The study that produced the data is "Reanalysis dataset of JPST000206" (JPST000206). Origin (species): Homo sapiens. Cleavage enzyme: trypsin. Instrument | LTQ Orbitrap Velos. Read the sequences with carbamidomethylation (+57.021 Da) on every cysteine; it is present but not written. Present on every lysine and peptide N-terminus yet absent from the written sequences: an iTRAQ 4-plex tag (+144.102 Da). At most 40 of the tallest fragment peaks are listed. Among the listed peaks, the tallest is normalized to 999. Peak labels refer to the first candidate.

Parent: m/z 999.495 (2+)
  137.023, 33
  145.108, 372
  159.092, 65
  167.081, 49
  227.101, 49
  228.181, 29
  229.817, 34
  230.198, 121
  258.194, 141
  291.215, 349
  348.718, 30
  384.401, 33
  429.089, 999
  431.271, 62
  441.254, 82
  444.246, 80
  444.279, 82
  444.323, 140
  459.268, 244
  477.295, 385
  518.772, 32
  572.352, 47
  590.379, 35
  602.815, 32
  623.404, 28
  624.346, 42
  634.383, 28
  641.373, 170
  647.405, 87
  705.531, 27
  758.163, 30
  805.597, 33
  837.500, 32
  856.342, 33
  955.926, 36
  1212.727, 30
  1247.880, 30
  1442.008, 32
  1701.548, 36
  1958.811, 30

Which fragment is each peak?
159.092 (Imm-W), 227.101 (int(PE)), 230.198 (a1), 258.194 (b1), 291.215 (y1), 431.271 (a3), 441.254 (b3-H2O), 459.268 (b3), 477.295 (y2), 572.352 (b4), 590.379 (y3), 641.373 (b5-H3PO4), 647.405 (y4)

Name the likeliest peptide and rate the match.
ISNLS[Phospho]PEEEQGLWK
Confidence: 99%